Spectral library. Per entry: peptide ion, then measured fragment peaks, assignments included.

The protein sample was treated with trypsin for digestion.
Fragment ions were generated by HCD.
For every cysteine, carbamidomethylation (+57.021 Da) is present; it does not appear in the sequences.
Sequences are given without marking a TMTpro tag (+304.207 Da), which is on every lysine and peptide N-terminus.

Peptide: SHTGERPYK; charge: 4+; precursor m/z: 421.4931
110.072   1.000 = H immonium
111.056   0.053
115.087   0.051
136.076   0.050 = Y immonium
175.119   0.106
230.171   0.089
242.154   0.056
251.159   0.266
265.157   0.072 = b2 2+
292.677   0.059
305.215   0.174 = whole tag
305.667   0.070
323.225   0.077
345.225   0.057
354.175   0.113
364.252   0.098 = a1
374.236   0.083
381.696   0.141
388.288   0.057
392.247   0.440 = b1
402.701   0.120
411.214   0.123
451.320   0.171 = y1
469.245   0.048
478.253   0.055 = b6-NH3 2+
479.263   0.067
527.305   0.196 = y6 2+
529.306   0.049 = b2
577.829   0.160 = y7 2+
680.869   0.062
681.423   0.068
682.423   0.116
685.434   0.110
687.441   0.111
689.875   0.073
711.437   0.088 = y3
896.476   0.053
994.514   0.063
997.525   0.060
998.527   0.060
Conf.: 0.99

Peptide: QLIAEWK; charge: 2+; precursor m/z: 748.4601
110.072   0.328
120.081   0.222
136.076   0.177
175.119   0.185
230.171   0.632
232.177   0.122
233.180   0.220
305.215   0.529 = whole tag
321.209   0.121
323.225   0.779
388.288   0.165
404.283   0.109
405.279   0.208 = a1
418.298   0.102
433.274   1.000 = b1
451.320   0.858 = y1
508.342   0.279
510.820   0.227
517.367   0.092
518.364   0.147 = a2
546.358   0.946 = b2
548.374   0.232
631.448   0.132 = a3
637.401   0.466 = y2
659.442   0.615 = b3
726.417   0.092
730.479   0.450 = b4
735.404   0.092
753.415   0.133
766.442   0.301 = y3
837.480   0.491 = y4
859.522   0.621 = b5
950.565   0.208 = y5
1017.599   0.107
1045.590   0.121
1063.651   0.194 = y6
1334.792   0.169
1335.780   0.337
1338.787   0.286
1339.797   0.375
Conf.: 0.99

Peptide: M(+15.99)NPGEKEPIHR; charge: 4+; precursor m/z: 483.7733
102.055   0.145 = E immonium
110.072   0.379 = H immonium
114.092   0.122
136.076   0.096
155.082   0.174 = internal-PG
175.119   0.588 = y1
180.632   0.146
226.629   0.093
229.141   0.143
230.171   0.150
251.651   0.094
261.140   0.096
284.125   0.124 = internal-PGE
295.152   0.132 = y2-NH3
305.215   0.786 = whole tag
312.178   0.194 = y2
320.175   0.122
323.225   0.100
360.258   0.104
388.252   0.252
388.288   0.313
405.279   0.130
425.262   0.111 = y3
452.250   0.563 = b1
474.300   0.136
502.295   0.429 = b2-CH4SO
503.274   0.109
521.272   0.116
522.315   1.000 = y4
538.299   0.130 = a2
542.334   0.207 = y6 2+
562.353   0.145 = internal-EK
566.294   0.810 = b2
606.856   0.220 = y7 2+
619.375   0.090 = internal-GEK
633.348   0.090 = y5-H2O
635.366   0.345 = y8 2+
651.358   0.141 = y5
683.893   0.210 = y9 2+
767.377   0.111
Conf.: 0.99

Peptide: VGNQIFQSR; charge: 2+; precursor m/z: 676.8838
101.071   0.074 = Q immonium
120.081   0.355 = F immonium
147.113   0.262
158.093   0.084 = y1-NH3
175.119   0.251 = y1
230.171   0.133
262.151   0.073 = y2
276.135   0.074
294.181   0.225
300.131   0.102 = internal-GNQ
305.215   0.134 = whole tag
360.186   0.071
365.219   0.134
376.288   0.121 = a1
404.283   0.212 = b1
419.258   0.076
445.239   0.067
537.279   0.103 = y4
575.348   0.091 = b3
604.339   0.083
650.364   0.066 = y5
703.406   0.354 = b4
719.365   0.518
816.490   0.182 = b5
832.450   0.118
889.471   0.584
949.486   0.264 = y8
963.560   0.073 = b6
988.539   0.134
1048.554   0.066
1059.577   0.090
1123.599   0.131
1174.603   0.090
1175.602   0.106
1178.616   0.142
1179.618   0.180
1191.625   0.318
1192.624   0.762
1195.636   0.603
1196.639   1.000
Conf.: 0.99

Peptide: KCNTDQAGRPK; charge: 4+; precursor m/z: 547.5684
209.653   0.089
230.170   0.487
233.180   0.137
274.690   0.122 = y2 2+
305.214   0.279 = whole tag
369.262   0.160 = b1 2+
388.288   0.174
451.320   0.243 = y1
480.799   0.587 = y6 2+
506.299   0.129 = b3 2+
585.654   0.117
614.336   0.417 = b5 2+
653.367   0.101
672.040   0.121
676.043   0.276
676.376   0.561
677.379   0.729
677.714   1.000
725.873   0.096 = y10 2+
800.464   0.089
803.467   0.131
804.469   0.154
805.472   0.164
901.485   0.108
925.480   0.091
928.491   0.106
929.494   0.130
932.993   0.184
933.992   0.431
937.003   0.558
938.006   0.601
939.010   0.628
951.000   0.088
960.592   0.109 = y6
1071.543   0.107
1450.742   0.099 = y10
1706.843   0.111
1715.875   0.151
1718.885   0.141
1721.898   0.142
Conf.: 0.99

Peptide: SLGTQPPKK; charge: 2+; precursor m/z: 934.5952
230.170   0.292
232.177   0.042
233.180   0.062
305.214   0.189 = whole tag
388.288   0.107
392.246   0.229 = b1
420.241   0.061
451.320   0.212 = y1
477.336   0.040 = a2
505.331   0.117 = b2
539.368   0.245 = y4 2+
562.352   0.090 = b3
627.416   0.064 = internal-PPK
635.407   0.047 = a4
663.400   0.172 = b4
680.427   0.076
763.463   0.116 = a5
773.449   0.132 = b5-H2O
791.458   0.463 = b5
832.521   0.063
848.565   0.072
883.623   0.065 = y2
911.580   0.074
916.591   0.046
917.591   0.081
920.603   0.197
922.610   0.140
925.586   0.078 = p-H2O 2+
929.574   0.375
939.575   0.169
980.675   0.194 = y3
1076.726   0.055
1077.728   1.000 = y4
1188.763   0.059 = y5-NH3
1363.857   0.057 = y7
1639.008   0.063
1693.036   0.039
1707.034   0.069
1708.033   0.148
1711.051   0.289
Conf.: 0.99